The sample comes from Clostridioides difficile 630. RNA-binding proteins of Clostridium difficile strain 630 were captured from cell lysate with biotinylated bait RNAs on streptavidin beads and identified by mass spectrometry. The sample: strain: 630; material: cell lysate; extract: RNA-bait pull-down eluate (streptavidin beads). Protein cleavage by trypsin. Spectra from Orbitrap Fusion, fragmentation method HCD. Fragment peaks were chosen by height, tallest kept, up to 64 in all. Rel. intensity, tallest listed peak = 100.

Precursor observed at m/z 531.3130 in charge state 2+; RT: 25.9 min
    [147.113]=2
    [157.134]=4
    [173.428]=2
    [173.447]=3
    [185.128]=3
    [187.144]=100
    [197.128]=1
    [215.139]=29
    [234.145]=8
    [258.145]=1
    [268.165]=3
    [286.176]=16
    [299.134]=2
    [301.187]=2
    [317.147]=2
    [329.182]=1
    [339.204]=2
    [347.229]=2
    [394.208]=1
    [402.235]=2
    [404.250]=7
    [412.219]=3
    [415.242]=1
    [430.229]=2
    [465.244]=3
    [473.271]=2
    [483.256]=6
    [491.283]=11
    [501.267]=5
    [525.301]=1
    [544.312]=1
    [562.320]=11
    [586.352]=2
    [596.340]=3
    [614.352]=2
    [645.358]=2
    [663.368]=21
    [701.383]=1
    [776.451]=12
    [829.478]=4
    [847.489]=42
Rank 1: TIALTASGISK
Assignment confidence: 0.50
Other contenders: TIALTASGLSK (0.50)
I/L variants: identical fragment masses.
Fragment assignments, taking the likeliest candidate:
* 147.113 = y(1) +K
* 234.145 = y(2) +S
* 347.229 = y(3) +I
* 404.250 = y(4) +G
* 491.283 = y(5) +S
* 562.320 = y(6) +A
* 663.368 = y(7) +T
* 776.451 = y(8) +L
* 847.489 = y(9) +A
* 215.139 = b(2) +TI
* 286.176 = b(3) +A
* 473.271 = y(5)-18
* 544.312 = y(6)-18
* 645.358 = y(7)-18
* 829.478 = y(9)-18
* 415.242 = y(9)-18^2
* 197.128 = b(2)-18
* 268.165 = b(3)-18
* 187.144 = a(2)
* 157.134 = int. IA-28
* 185.128 = int. IA
* 258.145 = int. SGI
* 317.147 = int. TASG
* 329.182 = int. ASGI